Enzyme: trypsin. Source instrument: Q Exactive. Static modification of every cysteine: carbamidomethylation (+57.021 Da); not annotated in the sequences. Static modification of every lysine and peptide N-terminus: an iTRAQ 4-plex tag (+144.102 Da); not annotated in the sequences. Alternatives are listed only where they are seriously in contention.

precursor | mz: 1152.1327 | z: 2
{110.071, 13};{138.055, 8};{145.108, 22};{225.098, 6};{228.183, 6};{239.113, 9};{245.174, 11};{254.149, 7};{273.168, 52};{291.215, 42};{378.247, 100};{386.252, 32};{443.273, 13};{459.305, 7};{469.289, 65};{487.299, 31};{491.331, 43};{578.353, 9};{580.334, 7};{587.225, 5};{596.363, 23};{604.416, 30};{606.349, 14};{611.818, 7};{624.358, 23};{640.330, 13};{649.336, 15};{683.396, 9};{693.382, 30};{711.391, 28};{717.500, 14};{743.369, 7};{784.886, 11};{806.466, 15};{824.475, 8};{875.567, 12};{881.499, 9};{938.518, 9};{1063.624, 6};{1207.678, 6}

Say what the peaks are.
y1 291.215
y2 378.247
y3 491.331
y4 604.416
y5 717.500
y7 875.567
y9 1063.624
y11 1207.678
b1 273.168
b2 386.252
b3 487.299
b4 624.358
b5 711.391
b6 824.475
b7 881.499
b8 938.518
b13++ 649.336
b15++ 743.369
b3-H2O 469.289
b4-H2O 606.349
b5-H2O 693.382
b6-H2O 806.466
b12-H2O++ 611.818
b13-H2O++ 640.330
b16-H2O++ 784.886
a1 245.174
a3 459.305
a4 596.363
a5 683.396
int(HS) 225.098
int(TH) 239.113
H immonium 110.071
whole tag 145.108

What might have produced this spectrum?
QLTHSLGGGTGSGMGTLLISK 99%

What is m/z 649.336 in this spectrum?
Identity of m/z 649.336: b13++ - the first 13 residues (QLTHSLGGGTGSG), charge 2+.

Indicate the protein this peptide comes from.
Tubulin beta-3 chain (Tubb3, Q9ERD7), residues 134 to 154; the same sequence is also encoded elsewhere (other genes: 6).